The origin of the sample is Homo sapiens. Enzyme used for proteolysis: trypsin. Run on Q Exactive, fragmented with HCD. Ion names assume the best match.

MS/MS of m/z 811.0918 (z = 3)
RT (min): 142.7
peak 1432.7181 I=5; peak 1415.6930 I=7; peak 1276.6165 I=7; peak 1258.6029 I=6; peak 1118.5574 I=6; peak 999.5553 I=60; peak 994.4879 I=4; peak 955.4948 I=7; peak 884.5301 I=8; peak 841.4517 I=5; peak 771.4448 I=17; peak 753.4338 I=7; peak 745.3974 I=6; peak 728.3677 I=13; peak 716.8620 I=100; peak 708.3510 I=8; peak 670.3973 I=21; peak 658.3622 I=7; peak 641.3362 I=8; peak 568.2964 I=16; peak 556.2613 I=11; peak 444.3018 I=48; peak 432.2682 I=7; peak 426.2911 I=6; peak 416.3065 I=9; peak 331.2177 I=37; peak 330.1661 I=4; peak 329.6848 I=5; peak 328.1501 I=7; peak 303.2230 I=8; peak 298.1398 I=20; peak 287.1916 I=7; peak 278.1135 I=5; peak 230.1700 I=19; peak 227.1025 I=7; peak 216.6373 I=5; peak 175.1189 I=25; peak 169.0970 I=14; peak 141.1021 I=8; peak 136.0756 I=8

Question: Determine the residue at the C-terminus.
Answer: Arginine, symbol R.

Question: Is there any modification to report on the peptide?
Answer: Modified: yes (a TMT 6/10/11-plex tag on the N-terminus).

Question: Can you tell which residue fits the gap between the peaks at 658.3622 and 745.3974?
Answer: Peak-to-peak difference 87.0352; matches serine (S), residue mass 87.0320.

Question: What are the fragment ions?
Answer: 175.1189 = y1 +R, 432.2682 = y3 +TR, 216.6373 = y3 2+, 658.3622 = y5 +PE, 329.6848 = y5 2+, 745.3974 = y6 +S, 568.2964 = y9 2+ +YNI, 1432.7181 = y12 +PAE, 716.8620 = y12 2+, 994.4879 = y17 2+, 331.2177 = b1 +(tmt)-T, 444.3018 = b2 +L, 670.3973 = b4 +PE, 771.4448 = b5 +T, 884.5301 = b6 +L, 999.5553 = b7 +D, 641.3362 = y5-NH3, 728.3677 = y6-NH3, 841.4517 = y7-NH3, 955.4948 = y8-NH3, 1118.5574 = y9-NH3, 1415.6930 = y12-NH3, 708.3510 = y12-NH3 2+, 426.2911 = b2-H2O, 753.4338 = b5-H2O, 303.2230 = a1, 416.3065 = a2, 141.1021 = internal PA-CO, 169.0970 = internal PA, 227.1025 = internal PE, 278.1135 = internal YN, 298.1398 = internal PAE, 328.1501 = internal PET, 330.1661 = internal TLD, 556.2613 = internal PETLD, 136.0756 = Imm-Y, 230.1700 = intact tag

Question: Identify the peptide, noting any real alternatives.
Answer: (tmt)-TLPETLDPAEYNISPETRR, 99%

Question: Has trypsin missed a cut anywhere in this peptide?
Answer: Count: 1. Location: after R18.

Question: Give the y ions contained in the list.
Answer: y1, y3, y5, y6, y9, y12 and y17.